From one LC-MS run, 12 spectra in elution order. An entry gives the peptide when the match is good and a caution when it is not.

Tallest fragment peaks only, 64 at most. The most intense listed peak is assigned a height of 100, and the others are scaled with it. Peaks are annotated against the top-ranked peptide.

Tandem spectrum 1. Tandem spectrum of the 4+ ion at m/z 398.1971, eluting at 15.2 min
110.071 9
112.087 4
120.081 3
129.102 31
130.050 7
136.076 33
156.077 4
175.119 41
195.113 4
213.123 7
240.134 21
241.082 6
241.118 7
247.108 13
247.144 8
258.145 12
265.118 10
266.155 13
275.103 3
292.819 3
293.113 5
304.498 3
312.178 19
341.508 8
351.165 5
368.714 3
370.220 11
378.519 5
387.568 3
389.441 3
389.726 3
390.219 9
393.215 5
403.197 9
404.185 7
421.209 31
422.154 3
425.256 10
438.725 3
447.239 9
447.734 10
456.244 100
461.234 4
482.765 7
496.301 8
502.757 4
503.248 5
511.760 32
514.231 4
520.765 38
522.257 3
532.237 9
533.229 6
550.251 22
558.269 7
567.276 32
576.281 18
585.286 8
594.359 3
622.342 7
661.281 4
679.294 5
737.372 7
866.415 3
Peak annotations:
175.119 → y1
312.178 → y2
496.301 → y4
370.220 → y6 2+
266.155 → y7 3+
456.244 → y8 2+
304.498 → y8 3+
520.765 → y9 2+
585.286 → y10 2+
258.145 → b2
421.209 → b3
550.251 → b4
679.294 → b5
389.726 → y7-H2O 2+
390.219 → y7-NH3 2+
447.239 → y8-H2O 2+
447.734 → y8-NH3 2+
511.760 → y9-H2O 2+
576.281 → y10-H2O 2+
240.134 → b2-H2O
241.118 → b2-NH3
403.197 → b3-H2O
404.185 → b3-NH3
532.237 → b4-H2O
533.229 → b4-NH3
661.281 → b5-H2O
393.215 → a3
522.257 → a4
265.118 → EY-CO internal
275.103 → EY-H2O internal
293.113 → EY internal
422.154 → EYE internal
110.071 → H immonium
112.087 → R-NH3 immonium
136.076 → Y immonium
Call: KEYEEDGSRAIHR
ID confidence: 95%
Alternatives: KEYEEDGARSIHR 5%
Theoretical neutral mass: 1588.7594 Da

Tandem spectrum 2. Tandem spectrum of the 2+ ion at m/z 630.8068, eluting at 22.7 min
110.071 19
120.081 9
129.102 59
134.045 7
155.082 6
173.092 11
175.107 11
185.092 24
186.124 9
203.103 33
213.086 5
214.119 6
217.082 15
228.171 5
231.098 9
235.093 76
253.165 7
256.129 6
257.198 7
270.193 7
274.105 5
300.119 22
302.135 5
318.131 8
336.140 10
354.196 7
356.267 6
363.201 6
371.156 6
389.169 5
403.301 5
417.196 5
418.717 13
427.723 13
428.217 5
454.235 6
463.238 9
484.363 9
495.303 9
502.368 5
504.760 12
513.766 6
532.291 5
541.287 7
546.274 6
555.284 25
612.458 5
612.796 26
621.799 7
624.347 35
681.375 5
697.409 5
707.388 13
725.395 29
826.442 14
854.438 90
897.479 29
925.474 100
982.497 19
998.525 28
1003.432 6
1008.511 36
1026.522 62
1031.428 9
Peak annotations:
134.045 → y1
235.093 → y2
336.140 → y3
270.193 → b2
495.303 → b5
624.347 → b6
725.395 → b7
363.201 → b7 2+
854.438 → b8
427.723 → b8 2+
925.474 → b9
463.238 → b9 2+
1026.522 → b10
513.766 → b10 2+
217.082 → y2-H2O
318.131 → y3-H2O
389.169 → y4-H2O
253.165 → b2-NH3
707.388 → b7-H2O
354.196 → b7-H2O 2+
418.717 → b8-H2O 2+
454.235 → b9-H2O 2+
1008.511 → b10-H2O
504.760 → b10-H2O 2+
555.284 → b11-H2O 2+
826.442 → a8
897.479 → a9
998.525 → a10
621.799 → parent-H2O 2+
155.082 → GP internal
173.092 → AT internal
175.107 → TT-CO internal
185.092 → TT-H2O internal
203.103 → TT internal
213.086 → ET-H2O internal
231.098 → ET internal
302.135 → AET internal
Call: IRGPAETEATTD
ID confidence: 99%
Theoretical neutral mass: 1259.5994 Da

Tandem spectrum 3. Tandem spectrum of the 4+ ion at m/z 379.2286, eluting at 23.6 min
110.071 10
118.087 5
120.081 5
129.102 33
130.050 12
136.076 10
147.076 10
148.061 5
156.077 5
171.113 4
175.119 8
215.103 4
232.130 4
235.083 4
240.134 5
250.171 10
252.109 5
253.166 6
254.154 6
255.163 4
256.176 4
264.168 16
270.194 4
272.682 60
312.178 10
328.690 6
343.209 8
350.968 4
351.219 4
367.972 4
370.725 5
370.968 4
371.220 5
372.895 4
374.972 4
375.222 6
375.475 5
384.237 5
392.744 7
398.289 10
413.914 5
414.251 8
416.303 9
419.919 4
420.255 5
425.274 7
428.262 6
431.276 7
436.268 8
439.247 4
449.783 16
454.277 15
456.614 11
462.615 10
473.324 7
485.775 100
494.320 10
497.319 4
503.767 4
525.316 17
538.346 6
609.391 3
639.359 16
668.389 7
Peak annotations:
147.076 → y1
431.276 → y3
272.682 → y4 2+
343.209 → b6 2+
392.744 → b7 2+
428.262 → b8 2+
485.775 → b9 2+
413.914 → b11 3+
456.614 → b12 3+
130.050 → y1-NH3
264.168 → y4-NH3 2+
668.389 → b6-NH3
374.972 → parent-NH3 4+
171.113 → VA internal
270.194 → RL internal
398.289 → IRK internal
375.222 → parent-NH3 4+ isotope
375.475 → parent-NH3 4+ 2nd isotope
Call: ARSRLTVADIRKQ
ID confidence: 95%
Theoretical neutral mass: 1512.8849 Da

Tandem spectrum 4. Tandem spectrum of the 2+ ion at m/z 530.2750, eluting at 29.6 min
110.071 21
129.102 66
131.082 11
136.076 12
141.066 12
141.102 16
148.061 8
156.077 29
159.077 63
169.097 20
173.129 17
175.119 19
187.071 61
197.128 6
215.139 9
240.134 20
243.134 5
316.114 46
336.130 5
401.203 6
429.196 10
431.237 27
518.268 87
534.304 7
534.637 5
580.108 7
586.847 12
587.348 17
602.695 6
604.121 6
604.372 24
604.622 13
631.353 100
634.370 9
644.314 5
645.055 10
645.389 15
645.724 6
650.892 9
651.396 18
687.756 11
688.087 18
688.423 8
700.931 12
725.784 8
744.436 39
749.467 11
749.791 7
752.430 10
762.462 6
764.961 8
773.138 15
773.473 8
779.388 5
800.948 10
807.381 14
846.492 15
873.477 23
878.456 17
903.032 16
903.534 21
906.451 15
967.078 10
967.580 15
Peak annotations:
175.119 → y1
431.237 → y4
518.268 → y5
631.353 → y6
744.436 → y7
873.477 → y8
187.071 → b2
316.114 → b3
429.196 → b4
159.077 → a2
401.203 → a4
215.139 → EI-CO internal
243.134 → EI internal
Call: GEEILSGAQR
ID confidence: 98%
Theoretical neutral mass: 1058.5356 Da

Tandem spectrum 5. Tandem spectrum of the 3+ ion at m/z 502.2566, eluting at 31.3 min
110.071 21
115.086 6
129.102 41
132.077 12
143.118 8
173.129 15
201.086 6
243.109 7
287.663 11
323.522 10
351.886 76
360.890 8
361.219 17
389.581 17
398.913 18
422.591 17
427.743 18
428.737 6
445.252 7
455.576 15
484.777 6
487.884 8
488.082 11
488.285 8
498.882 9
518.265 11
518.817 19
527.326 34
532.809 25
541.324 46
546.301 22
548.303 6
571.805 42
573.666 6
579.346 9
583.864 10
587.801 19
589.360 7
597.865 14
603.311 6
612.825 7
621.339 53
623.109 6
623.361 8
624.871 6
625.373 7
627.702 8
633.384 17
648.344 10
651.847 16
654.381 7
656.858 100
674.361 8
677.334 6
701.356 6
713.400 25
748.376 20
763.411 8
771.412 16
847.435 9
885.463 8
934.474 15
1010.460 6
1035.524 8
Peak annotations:
677.334 → y6
748.376 → y7
847.435 → y8
934.474 → y9
1035.524 → y10
518.265 → y10 2+
603.311 → y12 2+
243.109 → b2
Call: NQGGLTSVAVRGKDC
ID confidence: 90%
Theoretical neutral mass: 1503.7464 Da

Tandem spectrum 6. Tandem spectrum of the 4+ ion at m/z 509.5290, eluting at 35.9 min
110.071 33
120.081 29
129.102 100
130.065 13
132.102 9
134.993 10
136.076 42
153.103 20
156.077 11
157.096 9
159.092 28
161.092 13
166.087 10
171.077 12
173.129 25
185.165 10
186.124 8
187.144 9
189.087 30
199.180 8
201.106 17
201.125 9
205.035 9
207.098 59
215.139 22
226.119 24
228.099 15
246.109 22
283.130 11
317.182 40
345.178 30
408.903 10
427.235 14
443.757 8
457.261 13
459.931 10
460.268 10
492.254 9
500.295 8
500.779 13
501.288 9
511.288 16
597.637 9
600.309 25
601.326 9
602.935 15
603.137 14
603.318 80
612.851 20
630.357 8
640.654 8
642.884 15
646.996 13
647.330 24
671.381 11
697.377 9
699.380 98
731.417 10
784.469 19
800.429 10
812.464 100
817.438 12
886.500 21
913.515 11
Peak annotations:
886.500 → y8
443.757 → y8 2+
500.295 → y9 2+
612.851 → y11 2+
408.903 → y11 3+
511.288 → b5
159.092 → W immonium
Call: KLDPGWNPQIPEKKGKEA
ID confidence: 90%
Theoretical neutral mass: 2034.0898 Da

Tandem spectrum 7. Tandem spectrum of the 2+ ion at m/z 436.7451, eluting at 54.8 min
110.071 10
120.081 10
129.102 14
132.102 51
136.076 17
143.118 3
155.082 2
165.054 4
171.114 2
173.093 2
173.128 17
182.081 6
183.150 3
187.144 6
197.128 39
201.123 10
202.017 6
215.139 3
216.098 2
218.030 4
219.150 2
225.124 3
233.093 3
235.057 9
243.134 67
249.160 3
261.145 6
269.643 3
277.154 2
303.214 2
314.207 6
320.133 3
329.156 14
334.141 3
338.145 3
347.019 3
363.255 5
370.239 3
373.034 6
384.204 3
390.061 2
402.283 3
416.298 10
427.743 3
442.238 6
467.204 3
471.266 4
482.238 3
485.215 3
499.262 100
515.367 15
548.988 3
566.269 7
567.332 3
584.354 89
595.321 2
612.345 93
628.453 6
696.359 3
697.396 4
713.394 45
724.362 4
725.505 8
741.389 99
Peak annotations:
132.102 → y1
261.145 → y2
329.156 → b3
442.238 → b4
499.262 → b5
612.345 → b6
741.389 → b7
243.134 → y2-H2O
482.238 → b5-NH3
595.321 → b6-NH3
724.362 → b7-NH3
471.266 → a5
584.354 → a6
713.394 → a7
427.743 → parent-H2O 2+
143.118 → LG-CO internal
171.114 → LG internal
Call: RGDLGIEI
ID confidence: 95%
Theoretical neutral mass: 871.4763 Da

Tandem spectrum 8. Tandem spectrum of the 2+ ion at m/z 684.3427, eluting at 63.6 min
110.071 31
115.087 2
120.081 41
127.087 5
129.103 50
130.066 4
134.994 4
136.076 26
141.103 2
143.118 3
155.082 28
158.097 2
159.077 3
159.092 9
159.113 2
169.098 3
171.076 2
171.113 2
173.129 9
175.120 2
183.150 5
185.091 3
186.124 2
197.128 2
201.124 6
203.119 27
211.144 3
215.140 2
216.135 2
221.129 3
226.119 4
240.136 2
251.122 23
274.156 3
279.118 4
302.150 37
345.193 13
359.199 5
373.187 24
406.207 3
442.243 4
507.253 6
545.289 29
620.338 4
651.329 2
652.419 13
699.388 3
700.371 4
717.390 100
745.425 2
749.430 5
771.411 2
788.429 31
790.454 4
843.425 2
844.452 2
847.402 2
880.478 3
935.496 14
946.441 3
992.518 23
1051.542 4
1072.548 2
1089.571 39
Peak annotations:
406.207 → y4
507.253 → y5
620.338 → y6
717.390 → y7
359.199 → y7 2+
788.429 → y8
935.496 → y9
992.518 → y10
1089.571 → y11
545.289 → y11 2+
279.118 → b2
302.150 → y3-NH3
1072.548 → y11-NH3
843.425 → b8-H2O
251.122 → a2
127.087 → PG-CO internal
141.103 → AP-CO internal
155.082 → PG internal
169.098 → AP internal
183.150 → PL-CO internal
197.128 → LT-H2O internal
211.144 → PL internal
215.140 → LT internal
373.187 → PGFA internal
120.081 → F immonium
Call: FMPGFAPLTSRGS
ID confidence: 99%
Theoretical neutral mass: 1366.6704 Da

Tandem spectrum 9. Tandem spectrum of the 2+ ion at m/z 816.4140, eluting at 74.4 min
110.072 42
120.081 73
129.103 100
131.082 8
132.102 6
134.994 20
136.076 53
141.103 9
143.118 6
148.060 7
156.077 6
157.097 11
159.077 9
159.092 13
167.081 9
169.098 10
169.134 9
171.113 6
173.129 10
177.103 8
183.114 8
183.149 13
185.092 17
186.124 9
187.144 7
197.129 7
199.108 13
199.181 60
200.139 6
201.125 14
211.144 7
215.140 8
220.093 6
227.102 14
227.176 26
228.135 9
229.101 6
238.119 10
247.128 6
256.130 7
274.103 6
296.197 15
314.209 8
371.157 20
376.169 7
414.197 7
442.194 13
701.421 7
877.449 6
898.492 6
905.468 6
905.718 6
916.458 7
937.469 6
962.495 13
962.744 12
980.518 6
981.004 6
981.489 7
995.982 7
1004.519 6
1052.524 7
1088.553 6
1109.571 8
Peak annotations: no assignments
Call: not identified

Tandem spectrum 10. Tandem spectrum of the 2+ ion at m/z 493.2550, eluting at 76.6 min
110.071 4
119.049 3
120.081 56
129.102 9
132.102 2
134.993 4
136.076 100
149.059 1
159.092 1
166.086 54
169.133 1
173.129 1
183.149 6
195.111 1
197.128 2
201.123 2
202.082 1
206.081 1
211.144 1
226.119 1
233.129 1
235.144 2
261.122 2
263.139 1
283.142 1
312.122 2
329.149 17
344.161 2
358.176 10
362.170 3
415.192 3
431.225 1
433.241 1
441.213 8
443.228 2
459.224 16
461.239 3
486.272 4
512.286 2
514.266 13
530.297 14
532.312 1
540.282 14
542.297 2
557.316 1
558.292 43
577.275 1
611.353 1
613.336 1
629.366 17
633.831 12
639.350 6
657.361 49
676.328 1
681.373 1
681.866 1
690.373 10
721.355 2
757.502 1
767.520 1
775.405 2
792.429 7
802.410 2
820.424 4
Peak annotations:
166.086 → y1
329.149 → y2
195.111 → b2
358.176 → b3
459.224 → b4
558.292 → b5
657.361 → b6
820.424 → b7
441.213 → b4-H2O
540.282 → b5-H2O
639.350 → b6-H2O
802.410 → b7-H2O
431.225 → a4
530.297 → a5
629.366 → a6
792.429 → a7
173.129 → TV-CO internal
201.123 → TV internal
233.129 → PY-CO internal
235.144 → VY-CO internal
261.122 → PY internal
263.139 → VY internal
344.161 → PYT-H2O internal
362.170 → PYT internal
461.239 → PYTV internal
120.081 → F immonium
136.076 → Y immonium
Call: PPYTVVYF
ID confidence: 95%
Theoretical neutral mass: 984.4957 Da

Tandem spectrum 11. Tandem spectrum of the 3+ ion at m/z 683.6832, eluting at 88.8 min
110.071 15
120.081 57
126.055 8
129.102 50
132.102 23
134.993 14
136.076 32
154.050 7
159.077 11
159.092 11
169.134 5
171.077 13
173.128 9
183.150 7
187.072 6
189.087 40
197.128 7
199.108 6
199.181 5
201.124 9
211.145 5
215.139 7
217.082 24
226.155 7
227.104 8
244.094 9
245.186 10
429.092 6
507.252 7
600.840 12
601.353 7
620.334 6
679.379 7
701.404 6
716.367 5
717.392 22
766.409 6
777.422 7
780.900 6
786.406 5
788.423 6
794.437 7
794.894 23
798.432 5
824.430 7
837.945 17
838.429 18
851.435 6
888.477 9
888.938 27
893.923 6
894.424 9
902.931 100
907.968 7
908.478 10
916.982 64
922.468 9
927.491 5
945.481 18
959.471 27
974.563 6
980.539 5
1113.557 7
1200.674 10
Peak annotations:
132.102 → y1
245.186 → y2
701.404 → y11 2+
794.437 → y13 2+
837.945 → y14 2+
888.477 → y15 2+
916.982 → y16 2+
217.082 → b2
902.931 → b16 2+
959.471 → b17 2+
907.968 → y16-H2O 2+
893.923 → b16-H2O 2+
894.424 → b16-NH3 2+
189.087 → a2
Call: SEGTSADREIQRTLMELL
ID confidence: 90%
Theoretical neutral mass: 2048.0208 Da

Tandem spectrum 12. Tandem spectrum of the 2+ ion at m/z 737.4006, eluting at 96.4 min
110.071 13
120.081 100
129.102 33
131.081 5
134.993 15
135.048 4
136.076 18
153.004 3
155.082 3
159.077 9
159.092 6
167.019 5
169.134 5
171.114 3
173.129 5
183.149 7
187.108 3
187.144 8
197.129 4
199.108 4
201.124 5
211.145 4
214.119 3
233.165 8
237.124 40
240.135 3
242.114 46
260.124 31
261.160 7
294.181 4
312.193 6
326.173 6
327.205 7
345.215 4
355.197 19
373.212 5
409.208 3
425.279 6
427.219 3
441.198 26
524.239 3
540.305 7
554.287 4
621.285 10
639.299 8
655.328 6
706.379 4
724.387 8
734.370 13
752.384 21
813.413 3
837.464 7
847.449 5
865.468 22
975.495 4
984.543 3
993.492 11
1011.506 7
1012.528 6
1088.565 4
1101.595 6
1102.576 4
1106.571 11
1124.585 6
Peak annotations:
237.124 → y2
1101.595 → y10
159.077 → b2
260.124 → b3
373.212 → b4
813.413 → b8
1011.506 → b10
1124.585 → b11
242.114 → b3-H2O
355.197 → b4-H2O
993.492 → b10-H2O
1106.571 → b11-H2O
131.081 → a2
345.215 → a4
171.114 → PT-CO internal
183.149 → IP-CO internal
199.108 → PT internal
211.145 → IP internal
233.165 → LF-CO internal
261.160 → LF internal
294.181 → TIP-H2O internal
312.193 → TIP internal
326.173 → PLD internal
425.279 → TIPL internal
427.219 → DPTL internal
441.198 → PLDD internal
639.299 → PLDDPT internal
120.081 → F immonium
Call: SATIPLDDPTLLFA
ID confidence: 90%
Theoretical neutral mass: 1472.7763 Da

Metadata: Organisms in this study: Escherichia coli and Homo sapiens. The study asks whether proteasome-derived peptides act as antimicrobial defense peptides and how proteasome composition changes during bacterial infection. A549 lung epithelial cells were infected with Salmonella enterica for 1 or 4 hours in triplicate and analysed by whole-cell shotgun proteomics, peptidomics of proteasome-derived peptides (MAPP) and proteasome pull-down proteomics. Experimental condition: strain: A549; material: cells. These peptides were analyzed without prior protease digestion. For these measurements the instrument was Orbitrap Exploris 480 and fragmentation was done by HCD.